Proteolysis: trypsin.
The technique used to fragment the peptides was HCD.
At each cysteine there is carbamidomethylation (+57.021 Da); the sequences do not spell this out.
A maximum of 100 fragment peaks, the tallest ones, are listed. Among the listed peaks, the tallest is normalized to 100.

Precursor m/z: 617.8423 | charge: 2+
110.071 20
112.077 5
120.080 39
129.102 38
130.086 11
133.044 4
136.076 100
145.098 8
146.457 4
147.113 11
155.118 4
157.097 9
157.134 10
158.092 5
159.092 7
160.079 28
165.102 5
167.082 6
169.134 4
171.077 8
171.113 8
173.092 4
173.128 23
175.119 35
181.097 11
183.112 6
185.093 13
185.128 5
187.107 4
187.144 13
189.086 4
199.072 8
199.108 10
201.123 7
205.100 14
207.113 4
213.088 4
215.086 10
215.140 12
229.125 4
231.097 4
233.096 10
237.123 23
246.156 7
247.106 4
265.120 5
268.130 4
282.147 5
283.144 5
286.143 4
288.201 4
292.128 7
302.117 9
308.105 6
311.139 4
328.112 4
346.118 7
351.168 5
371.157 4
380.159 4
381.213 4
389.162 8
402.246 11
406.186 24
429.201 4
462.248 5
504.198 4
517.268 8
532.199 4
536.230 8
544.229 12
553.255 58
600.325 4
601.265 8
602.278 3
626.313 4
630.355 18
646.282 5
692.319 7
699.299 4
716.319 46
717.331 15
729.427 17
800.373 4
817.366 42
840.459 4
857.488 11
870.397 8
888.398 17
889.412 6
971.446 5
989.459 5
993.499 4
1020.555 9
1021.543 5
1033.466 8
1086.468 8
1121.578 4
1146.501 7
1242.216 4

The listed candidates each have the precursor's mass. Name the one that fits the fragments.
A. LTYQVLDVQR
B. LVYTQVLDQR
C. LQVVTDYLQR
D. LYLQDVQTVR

Chosen: A (LTYQVLDVQR). In terms of matched b and y ions, the counts are 9 for A, 3 for B, 2 for C and 2 for D.

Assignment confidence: secure, 99%
Interpreted peaks: y1 175.119 | y3 402.246 | y4 517.268 | y5 630.355 | y6 729.427 | y7 857.488 | y8 1020.555 | y9 1121.578 | b2 215.140 | y1-NH3 158.092 | y7-NH3 840.459 | a2 187.144 | Imm-Y 136.076